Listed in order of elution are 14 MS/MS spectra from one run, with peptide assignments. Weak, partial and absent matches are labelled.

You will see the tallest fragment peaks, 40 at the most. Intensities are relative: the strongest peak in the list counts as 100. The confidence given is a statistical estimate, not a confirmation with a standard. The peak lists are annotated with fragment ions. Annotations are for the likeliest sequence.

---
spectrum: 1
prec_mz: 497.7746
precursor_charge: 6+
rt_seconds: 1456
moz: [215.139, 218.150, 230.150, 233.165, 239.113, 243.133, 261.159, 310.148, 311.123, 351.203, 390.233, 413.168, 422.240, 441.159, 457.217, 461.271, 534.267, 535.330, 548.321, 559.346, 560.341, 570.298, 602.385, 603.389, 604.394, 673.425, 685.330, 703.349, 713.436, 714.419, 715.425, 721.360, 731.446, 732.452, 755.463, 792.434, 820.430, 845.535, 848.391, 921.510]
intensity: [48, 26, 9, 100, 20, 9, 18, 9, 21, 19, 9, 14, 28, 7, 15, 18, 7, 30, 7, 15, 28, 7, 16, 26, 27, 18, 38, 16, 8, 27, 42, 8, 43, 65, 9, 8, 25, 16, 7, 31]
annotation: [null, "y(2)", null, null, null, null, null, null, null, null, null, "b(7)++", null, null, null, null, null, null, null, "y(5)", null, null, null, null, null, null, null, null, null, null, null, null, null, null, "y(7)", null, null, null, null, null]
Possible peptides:
#1 MTKYEDGKIHGDLTLHGVTKPVVLEAK isolated at M+2 (about even)
Neutral mass: 2980.604 Da (M+2 peak)

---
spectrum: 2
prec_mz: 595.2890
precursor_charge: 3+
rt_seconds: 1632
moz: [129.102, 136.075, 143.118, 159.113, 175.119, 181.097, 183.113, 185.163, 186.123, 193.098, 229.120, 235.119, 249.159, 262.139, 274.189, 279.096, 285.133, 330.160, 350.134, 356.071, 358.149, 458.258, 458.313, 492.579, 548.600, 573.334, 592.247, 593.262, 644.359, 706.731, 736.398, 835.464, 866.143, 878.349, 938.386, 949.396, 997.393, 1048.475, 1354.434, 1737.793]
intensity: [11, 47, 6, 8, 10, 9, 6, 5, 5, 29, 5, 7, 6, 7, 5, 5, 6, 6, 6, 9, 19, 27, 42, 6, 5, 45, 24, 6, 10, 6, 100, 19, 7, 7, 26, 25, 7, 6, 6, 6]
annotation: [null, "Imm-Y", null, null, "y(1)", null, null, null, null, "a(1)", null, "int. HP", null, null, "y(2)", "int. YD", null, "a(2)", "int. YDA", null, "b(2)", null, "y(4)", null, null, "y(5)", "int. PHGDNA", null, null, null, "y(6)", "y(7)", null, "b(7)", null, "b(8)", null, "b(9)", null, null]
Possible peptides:
#1 [+57.0215]-YHPHGDNAVYDALVR (about even)
#2 YH[+57.0215]PHGDNAVYDALVR (less likely)
Localization is not certain.
Neutral mass: 1782.845 Da

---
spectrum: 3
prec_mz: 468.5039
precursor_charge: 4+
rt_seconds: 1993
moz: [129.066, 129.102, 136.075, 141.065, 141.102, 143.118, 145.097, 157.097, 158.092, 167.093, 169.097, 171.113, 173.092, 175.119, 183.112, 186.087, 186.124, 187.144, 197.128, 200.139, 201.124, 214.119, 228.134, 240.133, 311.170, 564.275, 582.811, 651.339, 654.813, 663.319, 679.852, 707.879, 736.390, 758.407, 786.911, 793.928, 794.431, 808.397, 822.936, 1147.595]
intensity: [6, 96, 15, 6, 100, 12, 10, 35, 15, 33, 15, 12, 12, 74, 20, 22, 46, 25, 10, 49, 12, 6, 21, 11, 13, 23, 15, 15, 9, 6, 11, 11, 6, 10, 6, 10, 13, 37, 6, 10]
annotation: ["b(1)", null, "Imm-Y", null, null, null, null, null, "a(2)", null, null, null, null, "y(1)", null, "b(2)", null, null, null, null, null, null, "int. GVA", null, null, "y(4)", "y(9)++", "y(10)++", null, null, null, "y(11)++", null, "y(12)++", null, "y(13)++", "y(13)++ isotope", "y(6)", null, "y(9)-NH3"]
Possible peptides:
#1 [+57.0215]-AGVATIHSLRPFPYER (more likely than not)
#2 AGVATIH[+57.0215]SLRPFPYER (less likely)
Localization is not certain.
Neutral mass: 1869.986 Da

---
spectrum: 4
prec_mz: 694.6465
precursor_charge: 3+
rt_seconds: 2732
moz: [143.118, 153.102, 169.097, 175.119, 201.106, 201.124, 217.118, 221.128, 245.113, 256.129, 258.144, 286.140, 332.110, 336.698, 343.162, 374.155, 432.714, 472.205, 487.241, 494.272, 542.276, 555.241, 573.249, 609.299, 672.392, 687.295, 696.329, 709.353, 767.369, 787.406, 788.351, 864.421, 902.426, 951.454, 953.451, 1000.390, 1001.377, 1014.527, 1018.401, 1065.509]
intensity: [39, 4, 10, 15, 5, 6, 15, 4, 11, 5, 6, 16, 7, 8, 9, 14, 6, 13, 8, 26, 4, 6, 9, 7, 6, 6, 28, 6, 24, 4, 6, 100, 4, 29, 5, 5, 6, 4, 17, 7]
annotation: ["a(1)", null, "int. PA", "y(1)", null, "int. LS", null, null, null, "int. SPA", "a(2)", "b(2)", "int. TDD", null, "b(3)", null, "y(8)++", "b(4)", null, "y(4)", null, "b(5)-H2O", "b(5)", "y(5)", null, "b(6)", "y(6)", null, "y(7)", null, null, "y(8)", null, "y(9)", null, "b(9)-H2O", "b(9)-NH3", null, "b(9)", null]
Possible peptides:
#1 [+57.0215]-IDGETNTDDLSPASDAFTR (more likely than not)
#2 ID[+57.0215]GETNTDDLSPASDAFTR (less likely)
Localization is not certain.
Neutral mass: 2080.918 Da

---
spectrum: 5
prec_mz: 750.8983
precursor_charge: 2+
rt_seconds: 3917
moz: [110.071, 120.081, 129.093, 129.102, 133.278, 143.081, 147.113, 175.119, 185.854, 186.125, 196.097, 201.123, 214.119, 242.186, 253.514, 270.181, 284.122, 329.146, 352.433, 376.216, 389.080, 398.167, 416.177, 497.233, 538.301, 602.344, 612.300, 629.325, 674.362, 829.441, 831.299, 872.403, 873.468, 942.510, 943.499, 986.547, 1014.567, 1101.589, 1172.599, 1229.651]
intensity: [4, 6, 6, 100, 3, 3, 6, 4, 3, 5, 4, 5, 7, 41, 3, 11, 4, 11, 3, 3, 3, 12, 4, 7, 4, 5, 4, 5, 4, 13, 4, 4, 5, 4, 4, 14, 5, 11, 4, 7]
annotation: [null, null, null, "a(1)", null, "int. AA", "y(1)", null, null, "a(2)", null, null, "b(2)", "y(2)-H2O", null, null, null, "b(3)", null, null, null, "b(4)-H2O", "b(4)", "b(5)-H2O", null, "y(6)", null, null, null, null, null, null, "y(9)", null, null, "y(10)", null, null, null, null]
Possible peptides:
#1 [+57.0215]-VGDSVIAAEGGLDIK (more likely than not)
Neutral mass: 1499.782 Da

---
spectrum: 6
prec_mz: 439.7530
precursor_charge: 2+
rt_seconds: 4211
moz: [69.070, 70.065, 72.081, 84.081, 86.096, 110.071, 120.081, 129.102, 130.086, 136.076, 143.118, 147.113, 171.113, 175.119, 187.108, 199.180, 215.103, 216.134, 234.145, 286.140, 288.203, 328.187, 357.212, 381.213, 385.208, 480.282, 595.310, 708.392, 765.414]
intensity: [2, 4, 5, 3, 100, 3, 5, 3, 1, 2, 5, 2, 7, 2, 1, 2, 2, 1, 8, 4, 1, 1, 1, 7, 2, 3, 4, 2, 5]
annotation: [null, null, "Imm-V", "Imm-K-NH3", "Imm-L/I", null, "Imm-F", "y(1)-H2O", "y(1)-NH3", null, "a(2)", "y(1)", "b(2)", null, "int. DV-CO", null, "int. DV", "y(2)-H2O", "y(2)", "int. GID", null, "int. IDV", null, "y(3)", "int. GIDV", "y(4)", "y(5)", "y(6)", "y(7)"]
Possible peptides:
#1 LGIDVFSK (almost certain)
Intensity explained: 91% | Neutral mass: 877.491 Da

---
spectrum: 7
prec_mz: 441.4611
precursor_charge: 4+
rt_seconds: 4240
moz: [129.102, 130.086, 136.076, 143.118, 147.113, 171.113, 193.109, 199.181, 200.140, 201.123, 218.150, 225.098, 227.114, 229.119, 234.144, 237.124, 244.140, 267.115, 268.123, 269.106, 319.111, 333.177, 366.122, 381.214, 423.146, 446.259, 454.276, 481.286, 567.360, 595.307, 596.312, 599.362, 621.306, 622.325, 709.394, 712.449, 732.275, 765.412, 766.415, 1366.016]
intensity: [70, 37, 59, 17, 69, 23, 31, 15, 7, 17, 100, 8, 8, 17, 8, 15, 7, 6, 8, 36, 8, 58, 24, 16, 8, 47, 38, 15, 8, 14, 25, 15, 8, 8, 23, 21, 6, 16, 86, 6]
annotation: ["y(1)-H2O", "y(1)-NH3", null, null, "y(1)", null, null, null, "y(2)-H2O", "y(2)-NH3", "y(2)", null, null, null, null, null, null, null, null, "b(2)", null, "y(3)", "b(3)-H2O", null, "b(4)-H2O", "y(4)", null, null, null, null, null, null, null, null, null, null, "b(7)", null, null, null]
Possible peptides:
#1 HMDGFGSHTFSLIN[+0.9840]AK (highly likely)
Intensity explained: 48% | Species: Helicobacter pylori | Neutral mass: 1761.815 Da

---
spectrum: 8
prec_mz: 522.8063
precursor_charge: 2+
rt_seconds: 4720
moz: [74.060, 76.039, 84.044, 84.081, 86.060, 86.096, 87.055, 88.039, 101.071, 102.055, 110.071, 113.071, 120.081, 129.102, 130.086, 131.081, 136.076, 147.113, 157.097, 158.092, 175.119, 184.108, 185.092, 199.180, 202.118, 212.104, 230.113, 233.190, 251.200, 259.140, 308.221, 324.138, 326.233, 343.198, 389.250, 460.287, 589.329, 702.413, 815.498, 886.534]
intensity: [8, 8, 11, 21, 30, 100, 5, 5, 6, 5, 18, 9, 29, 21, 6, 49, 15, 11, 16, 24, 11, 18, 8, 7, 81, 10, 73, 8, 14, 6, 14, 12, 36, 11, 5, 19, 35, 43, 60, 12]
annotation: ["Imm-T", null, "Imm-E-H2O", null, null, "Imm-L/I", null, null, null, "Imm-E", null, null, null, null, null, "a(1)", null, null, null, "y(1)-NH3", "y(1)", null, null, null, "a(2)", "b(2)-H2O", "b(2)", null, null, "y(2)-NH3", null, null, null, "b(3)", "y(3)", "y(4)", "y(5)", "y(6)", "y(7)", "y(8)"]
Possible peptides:
#1 [+57.0215]-TALIEALTR (more likely than not)
Neutral mass: 1043.598 Da

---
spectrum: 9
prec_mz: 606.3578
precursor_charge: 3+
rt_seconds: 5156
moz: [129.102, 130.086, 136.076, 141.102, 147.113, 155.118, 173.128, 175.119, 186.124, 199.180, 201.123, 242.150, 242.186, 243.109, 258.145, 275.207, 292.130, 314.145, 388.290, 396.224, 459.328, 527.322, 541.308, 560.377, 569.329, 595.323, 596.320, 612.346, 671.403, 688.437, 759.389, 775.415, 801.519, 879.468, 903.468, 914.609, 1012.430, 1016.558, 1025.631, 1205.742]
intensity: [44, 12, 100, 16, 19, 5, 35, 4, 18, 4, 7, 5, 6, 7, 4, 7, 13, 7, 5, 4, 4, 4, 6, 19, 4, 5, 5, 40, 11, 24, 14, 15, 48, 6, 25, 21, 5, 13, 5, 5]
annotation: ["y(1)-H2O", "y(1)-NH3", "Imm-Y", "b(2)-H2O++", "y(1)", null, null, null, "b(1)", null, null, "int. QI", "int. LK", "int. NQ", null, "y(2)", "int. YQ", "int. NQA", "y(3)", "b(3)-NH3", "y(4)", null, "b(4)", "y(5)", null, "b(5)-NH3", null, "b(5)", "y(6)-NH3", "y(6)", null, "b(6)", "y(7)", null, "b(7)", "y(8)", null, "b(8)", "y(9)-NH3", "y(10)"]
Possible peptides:
#1 [+57.0215]-KLNQAYQILQTALKK (about even)
#2 K[+57.0215]LNQAYQILQTALKK (less likely)
#3 [+57.0215]-KINQAYQILQTALKK (less likely)
Neutral mass: 1816.052 Da

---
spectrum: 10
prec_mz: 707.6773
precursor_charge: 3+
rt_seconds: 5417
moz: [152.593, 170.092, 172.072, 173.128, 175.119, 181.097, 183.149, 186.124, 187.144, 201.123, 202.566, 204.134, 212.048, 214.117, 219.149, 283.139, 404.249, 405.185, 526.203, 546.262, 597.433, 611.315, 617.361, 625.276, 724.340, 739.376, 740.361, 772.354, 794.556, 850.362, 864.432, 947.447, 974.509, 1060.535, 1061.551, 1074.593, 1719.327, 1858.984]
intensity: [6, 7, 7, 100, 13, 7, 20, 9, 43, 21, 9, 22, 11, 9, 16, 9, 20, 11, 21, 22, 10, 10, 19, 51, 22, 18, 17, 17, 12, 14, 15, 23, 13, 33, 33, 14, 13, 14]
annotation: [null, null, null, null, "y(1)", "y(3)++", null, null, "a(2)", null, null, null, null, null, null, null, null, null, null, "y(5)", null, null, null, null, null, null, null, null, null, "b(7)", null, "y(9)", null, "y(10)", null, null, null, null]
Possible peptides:
#1 TIDNYENPILSSNLANGER isolated at M+1 (about even)
#2 TIDN[+0.9840]YENPILSSNLANGER (less likely)
#3 TIDNYEN[+0.9840]PILSSNLANGER (less likely)
Deamidation and a 13C precursor both add about 1 Da.
Neutral mass: 2120.010 Da (M+1 peak)

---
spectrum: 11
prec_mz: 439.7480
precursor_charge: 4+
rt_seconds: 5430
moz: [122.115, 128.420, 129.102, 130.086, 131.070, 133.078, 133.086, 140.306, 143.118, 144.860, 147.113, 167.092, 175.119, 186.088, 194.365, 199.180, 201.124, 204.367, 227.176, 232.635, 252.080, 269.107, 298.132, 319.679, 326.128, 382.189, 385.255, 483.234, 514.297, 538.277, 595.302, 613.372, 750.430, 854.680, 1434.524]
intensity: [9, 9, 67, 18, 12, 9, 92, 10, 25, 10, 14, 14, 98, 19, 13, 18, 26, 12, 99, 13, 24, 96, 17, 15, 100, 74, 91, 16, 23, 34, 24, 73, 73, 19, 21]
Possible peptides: not identified
Neutral mass: 1754.963 Da

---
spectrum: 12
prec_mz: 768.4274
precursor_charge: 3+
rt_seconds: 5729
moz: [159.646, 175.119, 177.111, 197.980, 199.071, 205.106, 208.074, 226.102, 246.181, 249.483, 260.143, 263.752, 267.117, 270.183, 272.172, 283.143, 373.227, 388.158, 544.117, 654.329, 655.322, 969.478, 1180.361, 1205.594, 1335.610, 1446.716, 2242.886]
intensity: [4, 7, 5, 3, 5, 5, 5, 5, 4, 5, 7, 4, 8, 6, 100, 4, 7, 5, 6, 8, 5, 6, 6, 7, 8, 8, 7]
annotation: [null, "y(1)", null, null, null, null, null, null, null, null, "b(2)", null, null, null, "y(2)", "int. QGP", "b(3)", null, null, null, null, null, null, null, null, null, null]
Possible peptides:
#1 MKILVIQGPNLNMLGHRDPR isolated at M+1 (about even)
Neutral mass: 2302.260 Da (M+1 peak)

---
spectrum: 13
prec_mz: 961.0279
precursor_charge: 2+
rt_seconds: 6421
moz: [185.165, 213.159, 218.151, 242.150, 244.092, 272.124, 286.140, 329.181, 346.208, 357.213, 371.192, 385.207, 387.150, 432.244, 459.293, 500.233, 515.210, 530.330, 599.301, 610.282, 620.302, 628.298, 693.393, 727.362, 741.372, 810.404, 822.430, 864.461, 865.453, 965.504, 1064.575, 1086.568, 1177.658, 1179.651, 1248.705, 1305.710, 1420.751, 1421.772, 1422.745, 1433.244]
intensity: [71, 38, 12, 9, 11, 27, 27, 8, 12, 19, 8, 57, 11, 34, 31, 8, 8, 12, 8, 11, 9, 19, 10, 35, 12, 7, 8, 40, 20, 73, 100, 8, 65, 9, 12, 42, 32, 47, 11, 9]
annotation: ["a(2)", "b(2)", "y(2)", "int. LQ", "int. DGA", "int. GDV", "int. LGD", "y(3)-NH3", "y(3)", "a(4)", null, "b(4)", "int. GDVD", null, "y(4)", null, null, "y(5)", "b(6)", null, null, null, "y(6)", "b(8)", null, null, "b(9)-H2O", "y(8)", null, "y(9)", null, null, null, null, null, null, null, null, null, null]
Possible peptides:
#1 VLGDVDGAIITGNYALQAK isolated at M+3 (highly likely)
Intensity explained: 52% | Neutral mass: 1920.041 Da (M+3 peak)

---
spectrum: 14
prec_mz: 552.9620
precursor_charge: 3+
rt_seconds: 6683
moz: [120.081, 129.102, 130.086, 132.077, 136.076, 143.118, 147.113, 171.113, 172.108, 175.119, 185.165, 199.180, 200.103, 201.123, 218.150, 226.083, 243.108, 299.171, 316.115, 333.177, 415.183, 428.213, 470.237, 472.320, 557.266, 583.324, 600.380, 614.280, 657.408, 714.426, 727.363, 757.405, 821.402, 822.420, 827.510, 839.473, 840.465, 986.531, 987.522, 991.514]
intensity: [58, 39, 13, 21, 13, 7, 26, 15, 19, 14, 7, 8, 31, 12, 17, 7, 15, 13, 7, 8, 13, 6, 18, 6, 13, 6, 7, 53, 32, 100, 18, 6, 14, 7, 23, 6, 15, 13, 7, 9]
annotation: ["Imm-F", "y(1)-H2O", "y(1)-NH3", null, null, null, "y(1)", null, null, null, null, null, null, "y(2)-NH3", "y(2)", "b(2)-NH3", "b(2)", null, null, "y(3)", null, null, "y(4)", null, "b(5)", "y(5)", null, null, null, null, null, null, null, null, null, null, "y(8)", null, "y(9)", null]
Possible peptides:
#1 NQNSLIFGSLIHN[+0.9840]AK (almost certain)
Intensity explained: 35% | Species: Helicobacter pylori | Neutral mass: 1655.864 Da

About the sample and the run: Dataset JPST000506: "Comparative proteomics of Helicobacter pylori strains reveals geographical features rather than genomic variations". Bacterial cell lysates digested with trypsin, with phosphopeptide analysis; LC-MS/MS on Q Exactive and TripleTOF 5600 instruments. Sample details: organism: Helicobacter pylori. Proteins were subjected to digestion with trypsin.